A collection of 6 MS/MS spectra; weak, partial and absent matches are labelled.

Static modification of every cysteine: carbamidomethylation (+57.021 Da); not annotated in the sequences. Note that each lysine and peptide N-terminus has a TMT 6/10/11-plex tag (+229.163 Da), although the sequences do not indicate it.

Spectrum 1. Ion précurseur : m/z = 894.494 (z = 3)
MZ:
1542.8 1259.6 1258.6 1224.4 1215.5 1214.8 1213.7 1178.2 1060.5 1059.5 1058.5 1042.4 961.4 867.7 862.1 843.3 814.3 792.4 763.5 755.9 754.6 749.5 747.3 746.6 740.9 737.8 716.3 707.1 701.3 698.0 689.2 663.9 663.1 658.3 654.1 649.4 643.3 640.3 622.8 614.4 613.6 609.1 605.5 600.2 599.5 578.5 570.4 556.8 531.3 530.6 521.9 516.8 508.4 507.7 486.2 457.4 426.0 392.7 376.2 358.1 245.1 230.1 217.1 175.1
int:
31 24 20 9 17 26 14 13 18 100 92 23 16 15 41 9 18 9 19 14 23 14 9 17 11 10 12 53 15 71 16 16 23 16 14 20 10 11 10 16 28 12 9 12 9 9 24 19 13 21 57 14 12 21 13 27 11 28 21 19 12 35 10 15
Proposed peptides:
- QKS(ph)EEPSVSIPFLQTALLR 95%
Elemental formula: C112[13C]8H200N27[15N]2O37P; Calculated monoisotopic mass: 2680.4607 Da; Share of listed intensity explained: 37%; Backbone bonds with an ion: 8 of 18; Source protein: Centrosomal protein of 170 kDa (CEP170, Q5SW79); Organism: Homo sapiens
Labelled peaks: [(175.1, "y1"), (358.1, "b1"), (392.7, "b3-98^2+"), (457.4, "b4-98^2+"), (521.9, "b5-98^2+"), (570.4, "b6-98^2+"), (663.1, "b7^2+ or b8-98^2+"), (701.3, "y6"), (707.1, "b9-98^2+"), (755.9, "b9^2+"), (763.5, "b10-98^2+"), (814.3, "y7"), (862.1, "prec-98^3+"), (961.4, "y8"), (1042.4, "b5-98"), (1058.5, "y9"), (1258.6, "y11")]

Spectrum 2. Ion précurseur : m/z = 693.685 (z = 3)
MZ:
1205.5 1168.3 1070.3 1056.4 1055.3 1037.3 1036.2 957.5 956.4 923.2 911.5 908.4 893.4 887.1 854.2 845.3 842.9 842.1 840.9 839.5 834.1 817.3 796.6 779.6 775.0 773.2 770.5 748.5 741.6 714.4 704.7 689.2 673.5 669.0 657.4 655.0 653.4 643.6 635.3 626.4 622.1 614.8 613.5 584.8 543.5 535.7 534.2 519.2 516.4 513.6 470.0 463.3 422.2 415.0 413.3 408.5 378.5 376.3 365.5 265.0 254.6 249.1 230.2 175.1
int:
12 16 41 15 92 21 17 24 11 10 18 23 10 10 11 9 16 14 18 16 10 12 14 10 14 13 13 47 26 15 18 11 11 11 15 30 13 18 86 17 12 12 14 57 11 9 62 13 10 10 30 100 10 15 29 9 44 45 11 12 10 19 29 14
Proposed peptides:
- INS(ph)DDSNLYLTASK 98%
Elemental formula: C81[13C]8H146N19[15N]2O33P; Calculated monoisotopic mass: 2078.0339 Da; Share of listed intensity explained: 46%; Backbone bonds with an ion: 8 of 13; Source protein: Ras-related protein Rab-34 (RAB34, Q9BZG1); Organism: Homo sapiens
Labelled peaks: [(376.3, "y1"), (463.3, "y2"), (519.2, "b7-18^2+"), (534.2, "y3"), (535.7, "b8-98^2+"), (584.8, "b8^2+"), (613.5, "y9^2+"), (635.3, "y4"), (657.4, "b9-18^2+"), (748.5, "y5"), (773.2, "b11^2+"), (854.2, "b5"), (893.4, "y6-18"), (911.5, "y6"), (1037.3, "b7-18"), (1055.3, "b7"), (1056.4, "b7 isotope"), (1168.3, "b8")]

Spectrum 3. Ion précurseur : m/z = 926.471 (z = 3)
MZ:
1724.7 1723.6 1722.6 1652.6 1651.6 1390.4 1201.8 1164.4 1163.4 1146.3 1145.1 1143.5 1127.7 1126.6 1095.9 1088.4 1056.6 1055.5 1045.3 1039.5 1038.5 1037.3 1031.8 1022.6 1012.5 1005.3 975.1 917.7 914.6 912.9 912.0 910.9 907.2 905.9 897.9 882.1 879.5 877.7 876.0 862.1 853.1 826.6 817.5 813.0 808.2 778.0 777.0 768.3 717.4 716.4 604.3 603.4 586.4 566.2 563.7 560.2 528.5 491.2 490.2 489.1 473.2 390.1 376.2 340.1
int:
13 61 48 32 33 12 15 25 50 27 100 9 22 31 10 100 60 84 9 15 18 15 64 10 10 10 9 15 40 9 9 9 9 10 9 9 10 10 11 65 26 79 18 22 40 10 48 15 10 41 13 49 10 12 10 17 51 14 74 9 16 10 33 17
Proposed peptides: unassigned

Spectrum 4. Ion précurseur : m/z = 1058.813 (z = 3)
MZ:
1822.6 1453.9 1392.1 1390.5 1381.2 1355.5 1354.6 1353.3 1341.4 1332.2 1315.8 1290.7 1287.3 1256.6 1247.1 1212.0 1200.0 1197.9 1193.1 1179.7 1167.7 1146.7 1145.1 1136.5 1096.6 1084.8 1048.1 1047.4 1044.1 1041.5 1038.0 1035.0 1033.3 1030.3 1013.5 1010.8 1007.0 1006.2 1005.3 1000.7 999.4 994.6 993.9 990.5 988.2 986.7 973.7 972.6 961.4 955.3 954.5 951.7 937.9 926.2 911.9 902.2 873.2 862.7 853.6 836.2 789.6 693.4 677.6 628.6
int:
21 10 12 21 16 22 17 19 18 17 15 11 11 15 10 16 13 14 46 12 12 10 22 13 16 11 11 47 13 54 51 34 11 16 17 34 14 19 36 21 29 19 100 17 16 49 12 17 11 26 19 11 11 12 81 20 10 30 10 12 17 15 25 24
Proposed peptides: none found

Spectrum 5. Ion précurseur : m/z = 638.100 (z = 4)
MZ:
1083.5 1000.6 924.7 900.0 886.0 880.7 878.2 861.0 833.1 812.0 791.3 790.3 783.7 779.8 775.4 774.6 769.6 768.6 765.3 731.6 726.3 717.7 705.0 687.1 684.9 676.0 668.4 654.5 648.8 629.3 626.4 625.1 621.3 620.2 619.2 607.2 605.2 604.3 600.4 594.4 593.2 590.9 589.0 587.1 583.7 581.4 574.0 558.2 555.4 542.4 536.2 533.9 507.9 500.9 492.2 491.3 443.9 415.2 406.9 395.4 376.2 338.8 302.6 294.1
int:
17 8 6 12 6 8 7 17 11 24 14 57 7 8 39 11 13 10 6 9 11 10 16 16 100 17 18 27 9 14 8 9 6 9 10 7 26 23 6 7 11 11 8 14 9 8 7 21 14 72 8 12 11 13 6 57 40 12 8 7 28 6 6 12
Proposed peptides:
- YILGNPLT(ph)PGVTQGPQIDK 99%
Elemental formula: C107[13C]8H188N25[15N]2O35P; Calculated monoisotopic mass: 2548.3708 Da; Share of listed intensity explained: 52%; Backbone bonds with an ion: 11 of 18; Source protein: Aldehyde dehydrogenase 1A1 (ALDH1A1, P00352); Organism: Homo sapiens
Labelled peaks: [(302.6, "y3^2+"), (376.2, "y1"), (415.2, "y5^2+"), (443.9, "y6^2+"), (491.3, "y2"), (492.2, "y2 isotope"), (507.9, "y7^2+"), (590.9, "b9-98^2+"), (604.3, "y3"), (619.2, "b3 or b10-98^2+"), (668.4, "b10^2+"), (684.9, "y11^2+"), (717.7, "b11^2+"), (726.3, "y12-98^2+"), (768.6, "b12^2+"), (775.4, "y12^2+"), (790.3, "b5"), (791.3, "b5 isotope"), (812.0, "b14-98^2+"), (861.0, "b14^2+ or b15-98^2+"), (880.7, "y14^2+"), (924.7, "b16-98^2+"), (1000.6, "b7"), (1083.5, "b8-98")]

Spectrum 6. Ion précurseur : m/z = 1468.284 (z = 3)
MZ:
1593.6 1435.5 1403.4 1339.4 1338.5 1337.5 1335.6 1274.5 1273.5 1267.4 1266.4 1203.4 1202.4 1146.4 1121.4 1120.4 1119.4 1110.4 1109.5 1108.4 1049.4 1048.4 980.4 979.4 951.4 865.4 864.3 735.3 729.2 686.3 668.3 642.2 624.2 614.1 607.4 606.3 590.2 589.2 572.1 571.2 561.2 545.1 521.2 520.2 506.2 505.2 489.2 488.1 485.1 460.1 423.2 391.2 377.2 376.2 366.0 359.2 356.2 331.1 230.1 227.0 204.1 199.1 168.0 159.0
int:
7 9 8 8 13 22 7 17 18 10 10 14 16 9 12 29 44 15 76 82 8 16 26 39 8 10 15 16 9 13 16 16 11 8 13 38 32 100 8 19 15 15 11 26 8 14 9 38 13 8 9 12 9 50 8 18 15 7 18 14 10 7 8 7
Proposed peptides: unknown

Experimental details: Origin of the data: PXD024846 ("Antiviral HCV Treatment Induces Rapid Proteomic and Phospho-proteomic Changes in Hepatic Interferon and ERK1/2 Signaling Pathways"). Taxonomy: Homo sapiens. Recorded on Orbitrap Fusion. The fragment scans are low resolution (about ±0.5 m/z).